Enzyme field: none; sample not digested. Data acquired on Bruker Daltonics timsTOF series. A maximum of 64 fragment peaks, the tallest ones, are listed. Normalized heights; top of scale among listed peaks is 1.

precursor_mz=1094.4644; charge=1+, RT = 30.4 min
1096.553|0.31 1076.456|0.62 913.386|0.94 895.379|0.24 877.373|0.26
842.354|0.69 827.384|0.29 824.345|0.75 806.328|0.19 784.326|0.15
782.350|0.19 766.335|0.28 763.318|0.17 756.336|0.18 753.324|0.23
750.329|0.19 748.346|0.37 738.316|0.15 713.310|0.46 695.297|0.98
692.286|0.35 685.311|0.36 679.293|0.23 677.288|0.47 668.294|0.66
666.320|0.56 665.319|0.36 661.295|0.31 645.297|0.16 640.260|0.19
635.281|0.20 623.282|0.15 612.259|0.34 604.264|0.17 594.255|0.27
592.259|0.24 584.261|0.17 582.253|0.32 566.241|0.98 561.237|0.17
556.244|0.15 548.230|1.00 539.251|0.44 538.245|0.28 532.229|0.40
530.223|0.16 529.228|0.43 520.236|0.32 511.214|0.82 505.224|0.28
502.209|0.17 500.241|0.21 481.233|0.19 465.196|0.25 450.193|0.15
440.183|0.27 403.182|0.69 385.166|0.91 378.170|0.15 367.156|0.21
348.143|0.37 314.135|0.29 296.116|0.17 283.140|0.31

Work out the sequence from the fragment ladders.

Precursor (1+) at m/z 1094.4644: neutral mass 1093.457 Da.

y-ion series, C-terminus onward, starting at 19.018 (water plus a proton):
y ion 529.228: +510.210 = a stretch that the mass alone does not identify
y ion 692.286: +163.058 = Y
y ion 763.318: +71.032 = A
From the final y ion to the whole peptide (MH+): 331.15 = a stretch that the mass alone does not identify

Start at 1.007 (a proton) and follow the b series from the N-terminus:
b ion 403.182: +402.175 = a stretch that the mass alone does not identify
b ion 566.241: +163.059 = Y
b ion 713.310: +147.069 = F
b ion 842.354: +129.044 = E
b ion 913.386: +71.032 = A
Last b ion to MH+ minus water: 163.07 = Y

From these steps alone: [gap 331.15]AYFEAY.

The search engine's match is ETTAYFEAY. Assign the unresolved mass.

331.15 Da is ETT, whose residues add up to 331.138.
The whole peptide comes to 1093.460 Da, against 1093.457 measured.

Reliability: secure
Peak labels:
385.166  b4-H2O
403.182  b4
440.183  int(YFE)
511.214  y4-H2O
529.228  y4
530.223  y4 13C
538.245  a5
548.230  b5-H2O
566.241  b5
685.311  a6
692.286  y5
695.297  b6-H2O
713.310  b6
763.318  y6
824.345  b7-H2O
842.354  b7
895.379  b8-H2O
913.386  b8
1076.456  precursor-H2O